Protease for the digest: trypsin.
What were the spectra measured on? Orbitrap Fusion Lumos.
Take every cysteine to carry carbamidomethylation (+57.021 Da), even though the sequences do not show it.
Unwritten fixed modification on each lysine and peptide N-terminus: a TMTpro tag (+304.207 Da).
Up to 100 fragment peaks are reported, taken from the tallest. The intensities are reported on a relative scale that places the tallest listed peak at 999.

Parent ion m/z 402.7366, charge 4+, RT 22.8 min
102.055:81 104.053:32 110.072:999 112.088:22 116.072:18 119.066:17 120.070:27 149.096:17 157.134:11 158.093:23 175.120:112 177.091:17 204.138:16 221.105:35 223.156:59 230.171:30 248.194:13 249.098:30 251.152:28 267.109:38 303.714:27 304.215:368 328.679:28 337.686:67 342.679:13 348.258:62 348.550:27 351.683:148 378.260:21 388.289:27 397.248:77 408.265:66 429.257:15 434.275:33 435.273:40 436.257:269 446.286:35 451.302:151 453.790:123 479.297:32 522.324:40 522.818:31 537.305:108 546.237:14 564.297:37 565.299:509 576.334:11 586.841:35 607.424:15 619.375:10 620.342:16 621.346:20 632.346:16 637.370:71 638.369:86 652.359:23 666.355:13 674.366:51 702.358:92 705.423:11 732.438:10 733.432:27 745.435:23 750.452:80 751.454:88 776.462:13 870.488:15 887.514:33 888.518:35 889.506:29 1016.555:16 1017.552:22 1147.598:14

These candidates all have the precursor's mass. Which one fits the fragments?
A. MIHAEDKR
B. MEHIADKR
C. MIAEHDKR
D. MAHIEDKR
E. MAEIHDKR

Choice B, MEHIADKR.

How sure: 99%
Peak identities: 102.055 [E immonium]; 104.053 [M immonium]; 110.072 [H immonium]; 112.088 [R-NH3 immonium]; 158.093 [y1-NH3]; 175.120 [y1]; 223.156 [int(HI-CO)]; 249.098 [int(EH-H2O)]; 251.152 [int(HI)]; 267.109 [int(EH)]; 304.215 [y2²⁺]; 342.679 [b3-H2O²⁺]; 348.550 [y6³⁺]; 351.683 [b3²⁺]; 397.248 [y4²⁺]; 408.265 [a1]; 436.257 [b1]; 453.790 [y5²⁺]; 522.324 [y6²⁺]; 537.305 [a2]; 565.299 [b2]; 586.841 [y7²⁺]; 607.424 [y2]; 619.375 [int(ADK)]; 674.366 [a3]; 702.358 [b3]; 705.423 [y3-NH3]; 776.462 [y4-NH3]